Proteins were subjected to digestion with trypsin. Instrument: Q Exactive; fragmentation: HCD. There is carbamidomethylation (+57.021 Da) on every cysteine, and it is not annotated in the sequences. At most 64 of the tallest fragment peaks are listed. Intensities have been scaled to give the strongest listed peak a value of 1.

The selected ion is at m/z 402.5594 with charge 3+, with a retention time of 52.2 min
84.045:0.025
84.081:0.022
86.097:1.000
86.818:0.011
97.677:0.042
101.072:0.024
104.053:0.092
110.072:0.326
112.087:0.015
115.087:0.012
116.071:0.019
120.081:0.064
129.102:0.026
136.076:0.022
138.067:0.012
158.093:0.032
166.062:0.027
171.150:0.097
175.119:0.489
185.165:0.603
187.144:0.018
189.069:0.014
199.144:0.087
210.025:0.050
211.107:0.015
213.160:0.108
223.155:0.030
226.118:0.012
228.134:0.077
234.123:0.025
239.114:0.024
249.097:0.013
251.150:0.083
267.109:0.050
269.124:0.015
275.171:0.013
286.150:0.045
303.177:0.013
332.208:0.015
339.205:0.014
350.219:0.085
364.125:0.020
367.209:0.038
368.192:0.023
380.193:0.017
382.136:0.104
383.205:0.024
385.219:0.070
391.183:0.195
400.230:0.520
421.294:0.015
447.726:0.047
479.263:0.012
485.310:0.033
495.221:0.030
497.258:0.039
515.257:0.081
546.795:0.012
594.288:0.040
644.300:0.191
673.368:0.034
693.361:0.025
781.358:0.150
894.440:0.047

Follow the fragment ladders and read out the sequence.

With a charge of 3+, the precursor at m/z 402.5594 amounts to 1204.656 Da as a neutral molecule.

Starting from water plus a proton (19.018), the y series reads from the C-terminus:
y1 175.119: +156.101 = R
y2 303.177: +128.058 = Q
y3 400.230: +97.053 = P
y4 515.257: +115.027 = D
y5 644.300: +129.043 = E
y6 781.358: +137.058 = H
y7 894.440: +113.082 = L/I
The last y ion falls 311.22 short of MH+, which corresponds to residues left unassigned

What the steps support is <311.22>LHEDPQR; they leave the rest open. I and L are not distinguished.

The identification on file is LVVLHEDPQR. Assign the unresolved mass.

- LVV: calculated 311.221, observed 311.22
The whole peptide comes to 1204.656 Da, against 1204.656 measured.

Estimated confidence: high, 99%
Ions assigned: imm(E-H2O) at 84.05 | imm(L/I) at 86.10 | imm(Q) at 101.07 | imm(H) at 110.07 | imm(R-NH3) at 112.09 | y1-NH3+ at 158.09 | int VV-CO at 171.15 | y1+ at 175.12 | a2+ at 185.17 | int VV at 199.14 | b2+ at 213.16 | int LH-CO at 223.16 | int PQ at 226.12 | int HE-CO at 239.11 | int HE-H2O at 249.10 | int LH at 251.15 | int HE at 267.11 | y2-NH3+ at 286.15 | y2+ at 303.18 | int VLH at 350.22 | int HED-H2O at 364.13 | int LHE at 380.19 | int HED at 382.14 | y3-NH3+ at 383.21 | y6++ at 391.18 | y3+ at 400.23 | y7++ at 447.73 | int VLHE at 479.26 | int LHED at 495.22 | y8++ at 497.26 | y4+ at 515.26 | y9++ at 546.80 | y5+ at 644.30 | y6+ at 781.36 | y7+ at 894.44